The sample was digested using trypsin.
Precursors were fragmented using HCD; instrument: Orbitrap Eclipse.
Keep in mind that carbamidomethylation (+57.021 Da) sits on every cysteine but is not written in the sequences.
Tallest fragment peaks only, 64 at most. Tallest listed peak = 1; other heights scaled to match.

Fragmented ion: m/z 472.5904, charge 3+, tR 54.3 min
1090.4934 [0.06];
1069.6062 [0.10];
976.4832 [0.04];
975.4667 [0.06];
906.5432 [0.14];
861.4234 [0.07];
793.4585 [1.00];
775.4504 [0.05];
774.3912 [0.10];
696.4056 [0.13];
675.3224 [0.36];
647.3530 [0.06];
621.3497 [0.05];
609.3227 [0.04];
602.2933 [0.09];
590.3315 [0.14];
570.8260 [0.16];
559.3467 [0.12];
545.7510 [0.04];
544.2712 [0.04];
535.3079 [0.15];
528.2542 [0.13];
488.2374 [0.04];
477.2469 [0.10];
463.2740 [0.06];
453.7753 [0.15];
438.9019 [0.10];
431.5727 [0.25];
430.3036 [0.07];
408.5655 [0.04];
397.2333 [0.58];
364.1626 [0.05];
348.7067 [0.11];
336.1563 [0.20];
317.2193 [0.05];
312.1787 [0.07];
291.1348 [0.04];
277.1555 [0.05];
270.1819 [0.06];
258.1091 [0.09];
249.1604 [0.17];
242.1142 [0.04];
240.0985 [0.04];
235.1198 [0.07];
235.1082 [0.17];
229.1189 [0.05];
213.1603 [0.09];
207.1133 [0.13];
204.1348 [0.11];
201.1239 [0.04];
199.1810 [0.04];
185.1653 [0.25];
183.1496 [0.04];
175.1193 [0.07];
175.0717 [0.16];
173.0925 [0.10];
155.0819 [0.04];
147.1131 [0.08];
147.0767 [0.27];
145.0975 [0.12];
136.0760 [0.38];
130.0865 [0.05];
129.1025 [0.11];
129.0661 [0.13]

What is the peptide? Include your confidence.
SSTAYLPHELLGK
Assignment confidence: 0.99

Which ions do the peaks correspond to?
m/z 129.1025: y1-H2O+
m/z 130.0865: y1-NH3+
m/z 136.0760: imm Y
m/z 145.0975: TA-CO internal
m/z 147.0767: a2+
m/z 147.1131: y1+
m/z 155.0819: TA-H2O internal
m/z 173.0925: TA internal
m/z 175.0717: b2+
m/z 204.1348: y2+
m/z 207.1133: AY-CO internal
m/z 235.1082: AY internal
m/z 235.1198: PH internal
m/z 249.1604: YL-CO internal
m/z 258.1091: b3-H2O+
m/z 277.1555: YL internal
m/z 317.2193: y3+
m/z 336.1563: TAY internal
m/z 348.7067: y6++
m/z 364.1626: PHE internal
m/z 397.2333: y7++
m/z 430.3036: y4+
m/z 453.7753: y8++
m/z 477.2469: LPHE internal
m/z 535.3079: y9++
m/z 559.3467: y5+
m/z 570.8260: y10++
m/z 590.3315: PHELL internal
m/z 621.3497: y11++
m/z 647.3530: PHELLG internal
m/z 696.4056: y6+
m/z 775.4504: y7-H2O+
m/z 793.4585: y7+
m/z 906.5432: y8+
m/z 1069.6062: y9+
Likely also present: IVLDNSVFSEHR, 3+, precursor 472.58. Ions: y1+ 175.1193, b2+ 213.1603, y2+ 312.1787, y4+ 528.2542, y5+ 675.3224, y6+ 774.3912, y7+ 861.4234, y8+ 975.4667, y9+ 1090.4934